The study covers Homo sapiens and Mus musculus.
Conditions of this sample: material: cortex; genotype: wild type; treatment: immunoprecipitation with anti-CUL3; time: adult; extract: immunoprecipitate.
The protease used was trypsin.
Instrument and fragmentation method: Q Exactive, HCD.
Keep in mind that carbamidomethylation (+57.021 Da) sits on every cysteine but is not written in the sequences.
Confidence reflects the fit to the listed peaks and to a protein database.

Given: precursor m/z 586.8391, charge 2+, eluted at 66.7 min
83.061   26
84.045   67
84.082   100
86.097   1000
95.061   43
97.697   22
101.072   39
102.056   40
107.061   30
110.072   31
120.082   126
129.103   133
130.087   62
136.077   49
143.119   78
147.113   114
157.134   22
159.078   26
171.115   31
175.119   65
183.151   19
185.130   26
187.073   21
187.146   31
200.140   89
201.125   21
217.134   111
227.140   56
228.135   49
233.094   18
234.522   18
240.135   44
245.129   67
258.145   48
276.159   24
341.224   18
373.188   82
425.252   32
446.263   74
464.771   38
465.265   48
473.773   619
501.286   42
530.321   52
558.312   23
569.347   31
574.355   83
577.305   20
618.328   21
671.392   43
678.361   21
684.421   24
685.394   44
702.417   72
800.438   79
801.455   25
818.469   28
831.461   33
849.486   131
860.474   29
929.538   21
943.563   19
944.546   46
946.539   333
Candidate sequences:
1) (+42.01)-ALPFQKGLEK	99%
Molecular formula: C55H89N13O15; Protein: Tropomodulin-2 (Tmod2, Q9JKK7); Taxon: Mus musculus; Residues whose order the peaks leave open: G7-L8
Fragment annotation: 147.113: y1 +K | 276.159: y2 +E | 446.263: y4 +GL | 574.355: y5 +K | 702.417: y6 +Q | 849.486: y7 +F | 946.539: y8 +P | 473.773: y8^2 | 530.321: y9^2 +L | 227.140: b2 +(+42.01)-AL | 129.103: y1-H2O | 130.087: y1-NH3 | 258.145: y2-H2O | 685.394: y6-NH3 | 464.771: y8-H2O^2 | 465.265: y8-NH3^2 | 143.119: GL-CO internal | 171.115: GL internal | 217.134: PF-CO internal | 245.129: PF internal | 373.188: PFQ internal | 501.286: PFQK internal | 671.392: PFQKGL internal | 84.045: Imm-E-H2O | 84.082: Imm-K-NH3 | 86.097: Imm-L/I | 101.072: Imm-Q | 102.056: Imm-E | 120.082: Imm-F